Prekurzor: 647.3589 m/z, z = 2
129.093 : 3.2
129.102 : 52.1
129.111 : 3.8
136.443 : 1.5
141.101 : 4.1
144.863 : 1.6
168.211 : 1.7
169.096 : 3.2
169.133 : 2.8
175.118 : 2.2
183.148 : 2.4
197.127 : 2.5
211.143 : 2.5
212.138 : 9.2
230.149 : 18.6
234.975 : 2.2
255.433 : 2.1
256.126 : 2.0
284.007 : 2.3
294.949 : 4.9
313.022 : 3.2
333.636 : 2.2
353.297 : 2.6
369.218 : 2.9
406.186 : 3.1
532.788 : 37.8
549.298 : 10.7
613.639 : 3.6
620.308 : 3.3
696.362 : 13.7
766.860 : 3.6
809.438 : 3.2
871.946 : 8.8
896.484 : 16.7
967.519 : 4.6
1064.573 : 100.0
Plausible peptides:
  TKPASLFSSSLR, confident, 99%
Elemental formula: C57H96N16O18; Bond coverage: 7 of 11; Protein's organism: Homo sapiens; Neutral mass: 1292.703 Da
Fragment assignments: 141.10 internal PA-CO, 169.10 internal PA, 175.12 y1, 212.14 b2-H2O, 230.15 b2, 256.13 internal PAS, 532.79 y10^2, 549.30 y5, 696.36 y6, 809.44 y7, 896.48 y8, 967.52 y9, 1064.57 y10

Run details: Sample from Homo sapiens. Frag. method: HCD.